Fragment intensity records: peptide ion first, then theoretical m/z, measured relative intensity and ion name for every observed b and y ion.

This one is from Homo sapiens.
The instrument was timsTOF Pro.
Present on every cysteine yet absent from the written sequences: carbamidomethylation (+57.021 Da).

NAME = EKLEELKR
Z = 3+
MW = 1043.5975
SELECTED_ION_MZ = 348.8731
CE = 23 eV
m/z (Th)	norm. int.	assignment
303.214	50	y2
394.237	100	y6++
416.298	53	y3
458.285	12	y7++
545.341	67	y4
629.314	44	b5
674.383	48	y5
787.467	28	y6

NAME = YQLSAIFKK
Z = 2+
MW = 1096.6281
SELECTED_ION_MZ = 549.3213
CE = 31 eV
m/z (Th)	norm. int.	assignment
422.276	100	y3
535.360	64	y4
606.397	85	y5
693.429	77	y6
806.513	88	y7

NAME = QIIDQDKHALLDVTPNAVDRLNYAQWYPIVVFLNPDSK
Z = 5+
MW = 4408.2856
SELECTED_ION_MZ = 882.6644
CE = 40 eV
m/z (Th)	norm. int.	assignment
355.234	83	b3
446.225	100	y4
598.320	78	b5
614.850	57	y11++
673.352	83	y6
695.870	52	b12++
745.404	63	b13++
789.422	37	y13++
820.420	99	y7
919.488	50	y8
1018.557	18	y9
1131.641	66	y10
1228.694	47	y11

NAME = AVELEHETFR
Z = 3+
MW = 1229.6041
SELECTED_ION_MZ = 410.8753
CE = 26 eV
m/z (Th)	norm. int.	assignment
345.172	27	y5++
409.693	29	y6++
423.235	63	y3
466.235	46	y7++
530.757	25	y8++
552.278	100	y4
689.337	40	y5
818.379	38	y6
931.463	17	y7

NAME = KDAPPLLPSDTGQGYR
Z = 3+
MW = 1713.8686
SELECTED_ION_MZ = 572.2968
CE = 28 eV
m/z (Th)	norm. int.	assignment
412.219	11	b4
490.725	100	y9++
523.262	26	y4
580.284	55	y5
622.356	46	b6
681.331	26	y6
700.862	24	y13++
735.440	34	b7
796.358	15	y7
883.390	42	y8
980.443	23	y9

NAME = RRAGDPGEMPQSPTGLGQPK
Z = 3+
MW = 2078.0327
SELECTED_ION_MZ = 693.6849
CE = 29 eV
m/z (Th)	norm. int.	assignment
244.166	75	y2
399.229	91	y8++
441.268	100	b4
556.295	28	b5
620.821	98	y12++
700.399	48	y7
762.380	36	y15++
769.362	71	b15++
797.452	42	y8
854.415	75	b17++
918.445	73	b18++
1109.595	55	y11

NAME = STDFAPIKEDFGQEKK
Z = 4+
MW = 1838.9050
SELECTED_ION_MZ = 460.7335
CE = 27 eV
m/z (Th)	norm. int.	assignment
368.703	94	y6++
451.182	84	b4
554.785	59	y9++
589.330	70	y5
611.327	78	y10++
659.854	100	y11++
736.399	48	y6
851.426	49	y7
980.468	59	y8
1108.563	48	y9

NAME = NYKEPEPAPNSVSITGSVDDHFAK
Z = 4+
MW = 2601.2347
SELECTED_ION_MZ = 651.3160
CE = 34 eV
m/z (Th)	norm. int.	assignment
406.208	94	b3
502.277	41	y4
535.251	67	b4
614.286	73	b11++
632.304	45	b5
732.331	27	y6
761.346	61	b6
788.884	48	y15++
831.400	35	y7
837.410	66	y16++
858.399	43	b7
918.432	100	y8
929.436	76	b8
975.453	73	y9
1076.501	36	y10

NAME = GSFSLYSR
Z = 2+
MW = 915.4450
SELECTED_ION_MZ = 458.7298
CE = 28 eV
m/z (Th)	norm. int.	assignment
262.151	23	y2
379.161	22	b4
425.214	64	y3
538.298	100	y4
625.330	83	y5
772.399	21	y6